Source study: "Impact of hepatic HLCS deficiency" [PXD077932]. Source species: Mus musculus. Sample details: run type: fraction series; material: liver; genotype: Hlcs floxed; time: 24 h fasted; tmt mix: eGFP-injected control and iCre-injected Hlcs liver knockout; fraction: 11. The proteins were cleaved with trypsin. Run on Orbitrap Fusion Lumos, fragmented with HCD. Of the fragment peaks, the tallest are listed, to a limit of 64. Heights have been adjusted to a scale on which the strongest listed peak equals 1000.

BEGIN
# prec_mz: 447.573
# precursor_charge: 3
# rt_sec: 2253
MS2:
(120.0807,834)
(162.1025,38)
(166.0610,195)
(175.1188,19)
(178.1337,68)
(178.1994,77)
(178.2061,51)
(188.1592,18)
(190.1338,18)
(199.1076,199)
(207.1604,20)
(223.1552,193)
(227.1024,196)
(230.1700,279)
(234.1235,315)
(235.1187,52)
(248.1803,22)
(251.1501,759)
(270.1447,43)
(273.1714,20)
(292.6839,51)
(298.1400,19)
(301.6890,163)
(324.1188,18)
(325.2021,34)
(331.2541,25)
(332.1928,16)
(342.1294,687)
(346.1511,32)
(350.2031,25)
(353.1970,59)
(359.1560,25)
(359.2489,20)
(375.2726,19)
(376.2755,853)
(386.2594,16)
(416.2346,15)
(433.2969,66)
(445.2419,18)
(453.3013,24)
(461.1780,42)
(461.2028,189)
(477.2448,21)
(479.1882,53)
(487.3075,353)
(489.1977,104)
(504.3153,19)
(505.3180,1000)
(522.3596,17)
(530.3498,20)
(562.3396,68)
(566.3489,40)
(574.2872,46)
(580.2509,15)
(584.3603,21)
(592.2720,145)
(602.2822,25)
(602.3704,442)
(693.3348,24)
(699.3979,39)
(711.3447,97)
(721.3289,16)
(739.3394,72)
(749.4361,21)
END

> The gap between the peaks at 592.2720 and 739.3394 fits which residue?
The gap comes to 147.0674. The residue that fits is phenylalanine (F), residue mass 147.0684.

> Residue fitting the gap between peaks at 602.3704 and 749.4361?
They sit 147.0657 apart, and that matches phenylalanine (F) (residue mass 147.0684).

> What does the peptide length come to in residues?
Peptide length = 9 residues.

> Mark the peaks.
- y1 +K(tmt), 376.2755
- y2 +E, 505.3180
- y3 +P, 602.3704
- y3^2, 301.6890
- y4 +F, 749.4361
- b2 +LH, 251.1501
- b4 +PE, 477.2448
- b5 +D, 592.2720
- b6 +F, 739.3394
- y1-NH3, 359.2489
- y2-H2O, 487.3075
- y3-H2O, 584.3603
- y3-H2O^2, 292.6839
- b6-H2O, 721.3289
- a2, 223.1552
- a6, 711.3447
- internal-PE-CO, 199.1076
- internal-PE, 227.1024
- internal-HP, 235.1187
- internal-PED-H2O, 324.1188
- internal-PED, 342.1294
- internal-HPED, 479.1882
- internal-PEDF, 489.1977
- imm F, 120.0807
- intact tag, 230.1700

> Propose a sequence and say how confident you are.
LHPEDFPEK(tmt)
Assignment confidence: confident, 99%

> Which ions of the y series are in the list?
y1, y2, y3 and y4.

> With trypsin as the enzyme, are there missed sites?
No site was missed.

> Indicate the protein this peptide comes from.
NADH dehydrogenase [ubiquinone] 1 subunit C2 (Ndufc2, Q9CQ54), residues 96 to 104.

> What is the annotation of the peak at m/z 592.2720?
m/z 592.2720 corresponds to b5, i.e. the first 5 residues (LHPED), charge 1+.